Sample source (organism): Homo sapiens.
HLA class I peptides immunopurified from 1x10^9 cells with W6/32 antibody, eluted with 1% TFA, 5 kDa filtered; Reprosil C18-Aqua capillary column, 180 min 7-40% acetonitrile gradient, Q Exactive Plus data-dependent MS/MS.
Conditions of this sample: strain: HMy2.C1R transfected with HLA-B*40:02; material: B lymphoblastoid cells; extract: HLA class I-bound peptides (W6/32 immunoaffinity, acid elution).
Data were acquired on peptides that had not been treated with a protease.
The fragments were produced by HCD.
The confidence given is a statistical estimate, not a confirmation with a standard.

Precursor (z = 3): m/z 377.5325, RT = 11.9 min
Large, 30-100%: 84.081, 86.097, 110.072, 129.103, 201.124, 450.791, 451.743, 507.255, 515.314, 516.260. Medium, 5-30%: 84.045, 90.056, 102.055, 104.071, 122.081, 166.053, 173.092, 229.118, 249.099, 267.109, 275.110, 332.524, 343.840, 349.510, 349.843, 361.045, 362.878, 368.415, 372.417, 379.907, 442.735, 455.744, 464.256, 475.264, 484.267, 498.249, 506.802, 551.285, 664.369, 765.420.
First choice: VEHTIKKEM[+15.9949]
Match confidence: 99%
Calculated mass: 1129.5801 Da; Precursor mass error: -4.0 ppm; Matched intensity: 52%; Bond coverage: 6 of 8; Neutral mass: 1129.576 Da; Residues whose order the peaks leave open: K6-E8
Ion assignments:
| m/z | ion |
|---|---|
| 84.05 | imm. E-H2O |
| 84.08 | imm. K-NH3 |
| 86.10 | imm. L/I |
| 102.06 | imm. E |
| 110.07 | imm. H |
| 166.05 | y(1) |
| 201.12 | a(2) |
| 229.12 | b(2) |
| 442.74 | y(7)-H2O(2+) |
| 451.74 | y(7)(2+) |
| 507.26 | y(8)-H2O(2+) |
| 516.26 | y(8)(2+) |
| 551.29 | y(4) |
| 664.37 | y(5) |
| 765.42 | y(6) |